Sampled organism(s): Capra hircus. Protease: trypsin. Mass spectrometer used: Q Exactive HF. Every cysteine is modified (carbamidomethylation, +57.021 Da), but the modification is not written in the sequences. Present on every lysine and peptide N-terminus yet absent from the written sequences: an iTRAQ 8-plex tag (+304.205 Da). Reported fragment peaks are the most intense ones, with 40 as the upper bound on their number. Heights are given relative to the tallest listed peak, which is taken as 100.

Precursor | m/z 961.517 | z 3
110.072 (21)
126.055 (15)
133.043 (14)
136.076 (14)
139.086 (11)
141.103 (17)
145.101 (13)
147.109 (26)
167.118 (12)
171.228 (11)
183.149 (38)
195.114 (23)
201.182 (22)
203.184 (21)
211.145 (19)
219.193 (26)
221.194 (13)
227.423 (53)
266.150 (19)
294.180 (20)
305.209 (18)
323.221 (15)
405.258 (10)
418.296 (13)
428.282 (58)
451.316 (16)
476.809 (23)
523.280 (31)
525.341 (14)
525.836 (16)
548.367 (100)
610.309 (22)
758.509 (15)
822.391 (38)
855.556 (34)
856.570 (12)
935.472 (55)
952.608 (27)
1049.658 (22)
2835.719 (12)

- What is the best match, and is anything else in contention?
  W[+31.9898]SPDIPVCAPITCPPPPIPK 90%

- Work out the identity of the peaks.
  548.367 y(2)+
428.282 y(5)++
935.472 b(5)+
822.391 b(4)+
183.149 internal IP-CO
855.556 y(5)+
523.280 b(1)+
952.608 y(6)+
476.809 y(6)++
195.114 internal PP
1049.658 y(7)+
610.309 b(2)+
211.145 internal IP
305.209 intact tag
451.316 y(1)+
758.509 y(4)+
133.043 C(cam) immonium
167.118 internal PP-CO